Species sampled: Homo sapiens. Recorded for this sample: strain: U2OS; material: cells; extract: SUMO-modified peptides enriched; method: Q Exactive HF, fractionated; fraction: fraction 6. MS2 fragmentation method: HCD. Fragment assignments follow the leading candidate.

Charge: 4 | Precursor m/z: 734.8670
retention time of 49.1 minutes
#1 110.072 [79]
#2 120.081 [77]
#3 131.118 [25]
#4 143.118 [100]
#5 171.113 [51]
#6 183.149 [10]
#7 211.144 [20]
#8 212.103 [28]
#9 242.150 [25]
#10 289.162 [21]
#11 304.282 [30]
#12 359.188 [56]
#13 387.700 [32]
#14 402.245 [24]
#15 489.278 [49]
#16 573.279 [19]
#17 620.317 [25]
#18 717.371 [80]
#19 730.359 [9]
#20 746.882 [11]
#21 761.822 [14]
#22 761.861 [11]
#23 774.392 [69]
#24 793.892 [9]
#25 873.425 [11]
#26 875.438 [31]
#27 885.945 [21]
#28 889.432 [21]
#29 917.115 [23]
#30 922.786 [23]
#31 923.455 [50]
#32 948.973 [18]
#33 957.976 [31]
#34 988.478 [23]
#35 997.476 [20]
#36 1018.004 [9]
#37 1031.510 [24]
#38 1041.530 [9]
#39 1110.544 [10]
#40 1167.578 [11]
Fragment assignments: a2+ 143.118, y7+ 717.371, Imm-H 110.072, Imm-F 120.081, y8+ 774.392, y7++ 359.188, b2+ 171.113, y5+ 489.278, y8++ 387.700, b21++ 957.976, y9+ 875.438, y6+ 620.317, GAL internal 242.150, b22++ 1031.510, y4+ 402.245, y29+++ 922.786, b19++ 885.945, y3+ 289.162, LP internal 211.144, b21-H2O++ 948.973, b12+ 1167.578, b24++ 1110.544, LP-CO internal 183.149, b17++ 793.892, parent-H2O++++ 730.359
Peptide call: AVGTAGDMHTLLPGHGALASGFTGPMSLGGR (very likely)
PTMs: none | Calculated mass: 2935.4433 Da | Matched intensity: 75% | Bonds covered: 12 of 30 | Protein match: Transcription factor E2-alpha (TCF3, P15923) | Taxon: Homo sapiens